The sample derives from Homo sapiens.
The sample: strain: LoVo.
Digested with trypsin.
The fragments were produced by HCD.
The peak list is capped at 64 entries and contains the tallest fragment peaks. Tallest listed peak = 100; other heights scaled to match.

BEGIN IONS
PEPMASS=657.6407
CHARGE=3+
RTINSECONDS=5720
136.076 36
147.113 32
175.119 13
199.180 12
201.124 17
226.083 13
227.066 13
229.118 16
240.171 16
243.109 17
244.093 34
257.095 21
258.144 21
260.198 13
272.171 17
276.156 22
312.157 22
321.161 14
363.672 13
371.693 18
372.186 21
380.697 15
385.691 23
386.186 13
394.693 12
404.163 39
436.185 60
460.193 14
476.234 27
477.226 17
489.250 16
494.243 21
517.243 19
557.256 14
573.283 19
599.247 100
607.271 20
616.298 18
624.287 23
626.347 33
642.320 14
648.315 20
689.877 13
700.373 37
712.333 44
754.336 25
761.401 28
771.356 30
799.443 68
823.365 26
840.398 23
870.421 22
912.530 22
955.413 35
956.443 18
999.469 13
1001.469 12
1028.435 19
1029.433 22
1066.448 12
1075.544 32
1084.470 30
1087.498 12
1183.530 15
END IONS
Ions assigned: 147.113: y(1) +K, 276.156: y(2) +E, 436.185: y(3) +C(+57.02), 599.247: y(4) +Y, 712.333: y(5) +I, 840.398: y(6) +Q, 955.413: y(7) +D, 1084.470: y(8) +E, 1183.530: y(9) +V, 494.243: b(4), 321.161: b(5)^2 +F, 394.693: b(6)^2 +F, 258.144: y(2)-H2O, 823.365: y(6)-NH3, 1066.448: y(8)-H2O, 476.234: b(4)-H2O, 477.226: b(4)-NH3, 624.287: b(5)-NH3, 312.157: b(5)-H2O^2, 771.356: b(6)-NH3, 385.691: b(6)-H2O^2, 386.186: b(6)-NH3^2, 870.421: b(7)-NH3, 999.469: b(8)-NH3, 557.256: b(9)-H2O^2, 272.171: a(2), 201.124: internal VE-CO, 229.118: internal VE, 244.093: internal DQ, 136.076: Y immonium
Peptide matches:
  (+43.01)-QKGHFFVEDQIYC(+57.02)EK (prob. 0.99)
Molecular formula: C88H127N23O27S
Precursor mass error: +0.5 ppm
Intensity explained: 53%
Bond coverage: 11 of 14
From protein: PDZ and LIM domain protein 1 (PDLIM1, O00151)